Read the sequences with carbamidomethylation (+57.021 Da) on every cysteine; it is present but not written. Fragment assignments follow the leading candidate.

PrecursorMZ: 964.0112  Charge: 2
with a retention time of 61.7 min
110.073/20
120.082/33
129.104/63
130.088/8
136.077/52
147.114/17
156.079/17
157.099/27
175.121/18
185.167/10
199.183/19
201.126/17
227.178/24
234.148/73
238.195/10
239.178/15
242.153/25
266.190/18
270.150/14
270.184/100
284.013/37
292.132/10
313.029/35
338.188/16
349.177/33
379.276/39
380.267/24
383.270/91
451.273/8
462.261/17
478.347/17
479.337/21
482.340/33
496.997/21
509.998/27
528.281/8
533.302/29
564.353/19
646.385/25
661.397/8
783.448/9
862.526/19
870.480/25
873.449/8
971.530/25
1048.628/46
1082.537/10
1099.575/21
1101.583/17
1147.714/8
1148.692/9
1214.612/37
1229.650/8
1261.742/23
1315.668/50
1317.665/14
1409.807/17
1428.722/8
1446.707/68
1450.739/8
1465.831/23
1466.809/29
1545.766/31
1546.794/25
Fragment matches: 110.073: Imm-H; 129.104: y1-H2O; 130.088: y1-NH3; 147.114: y1; 234.148: y2; 338.188: SHL internal; 349.177: y3; 462.261: y4; 533.302: y5; 646.385: y6; 783.448: y7; 870.480: y8; 971.530: y9; 1099.575: y10; 1214.612: y11; 1315.668: y12; 1446.707: y13; 1545.766: y14
Leading candidate: (ac)-LLLVMTDQTSHLALDSK
Est. probability: 90%
Theoretical neutral mass: 1926.0132 Da; Precursor mass error: -2.8 ppm; Intensity explained: 35%; Bond coverage: 14 of 16; Protein match: Integrin beta-8 (ITGB8, P26012); Protein positions: 279-295; Taxon: Homo sapiens; Neutral mass: 1926.008 Da

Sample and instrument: The sample was prepared from Homo sapiens. Protein digestion was performed with trypsin. Fragmentation: HCD.